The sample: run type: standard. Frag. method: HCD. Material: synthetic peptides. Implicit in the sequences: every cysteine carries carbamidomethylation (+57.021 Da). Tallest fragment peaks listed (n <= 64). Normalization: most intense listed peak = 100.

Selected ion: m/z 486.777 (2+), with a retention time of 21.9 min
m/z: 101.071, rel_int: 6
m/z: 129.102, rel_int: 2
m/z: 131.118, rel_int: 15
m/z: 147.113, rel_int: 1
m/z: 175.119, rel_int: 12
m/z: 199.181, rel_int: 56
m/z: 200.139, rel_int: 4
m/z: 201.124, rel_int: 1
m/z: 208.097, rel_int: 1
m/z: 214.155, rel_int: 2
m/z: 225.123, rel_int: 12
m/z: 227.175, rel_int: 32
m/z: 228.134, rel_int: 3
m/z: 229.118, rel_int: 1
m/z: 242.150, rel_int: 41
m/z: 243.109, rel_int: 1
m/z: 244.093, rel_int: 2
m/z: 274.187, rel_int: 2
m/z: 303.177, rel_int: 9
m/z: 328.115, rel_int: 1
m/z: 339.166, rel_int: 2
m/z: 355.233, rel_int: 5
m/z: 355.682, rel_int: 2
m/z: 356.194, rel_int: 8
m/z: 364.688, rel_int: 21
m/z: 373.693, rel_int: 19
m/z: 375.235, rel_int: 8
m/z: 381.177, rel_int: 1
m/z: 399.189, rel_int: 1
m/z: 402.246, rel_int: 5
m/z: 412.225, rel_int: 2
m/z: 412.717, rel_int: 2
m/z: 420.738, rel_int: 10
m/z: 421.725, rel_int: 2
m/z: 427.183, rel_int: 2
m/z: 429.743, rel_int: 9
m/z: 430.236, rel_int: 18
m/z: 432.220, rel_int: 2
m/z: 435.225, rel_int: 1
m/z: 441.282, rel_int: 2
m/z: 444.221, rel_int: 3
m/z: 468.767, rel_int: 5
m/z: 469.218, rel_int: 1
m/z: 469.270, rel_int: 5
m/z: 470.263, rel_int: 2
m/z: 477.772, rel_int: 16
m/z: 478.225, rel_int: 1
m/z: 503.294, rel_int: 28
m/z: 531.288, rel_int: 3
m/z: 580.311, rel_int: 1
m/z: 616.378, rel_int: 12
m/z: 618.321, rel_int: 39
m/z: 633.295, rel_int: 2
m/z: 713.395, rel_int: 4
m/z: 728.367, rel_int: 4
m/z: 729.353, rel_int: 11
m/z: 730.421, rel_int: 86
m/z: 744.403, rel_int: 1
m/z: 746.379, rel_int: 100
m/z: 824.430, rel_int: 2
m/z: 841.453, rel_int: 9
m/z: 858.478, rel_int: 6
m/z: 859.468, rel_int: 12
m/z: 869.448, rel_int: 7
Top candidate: LLQDTVQR [99%]
Mods: none
Backbone bonds with an ion: 7 of 7
Observed mass: 971.539 Da
Order not shown by the fragments: none
Interpreted peaks: y(1) +R (175.12), y(2) +Q (303.18), y(3) +V (402.25), y(4) +T (503.29), y(5) +D (618.32), y(6) +Q (746.38), y(6)^2 (373.69), y(7) +L (859.47), y(7)^2 (430.24), b(2) +LL (227.18), b(3) +Q (355.23), b(4) +D (470.26), y(6)-H2O (728.37), y(6)-NH3 (729.35), y(6)-H2O^2 (364.69), y(7)-H2O (841.45), y(7)-NH3^2 (421.73), a(2) (199.18), p-H2O^2 (477.77), internal VQ-CO (200.14), internal TV (201.12), internal VQ (228.13), internal QD (244.09), imm. Q (101.07)
Probably co-isolated: LQNLQTVR/2 at m/z 486.29, with b(2) (242.15), y(2) (274.19), b(3) (356.19), y(3) (375.24), y(5) (616.38), y(6) (730.42), y(7) (858.48)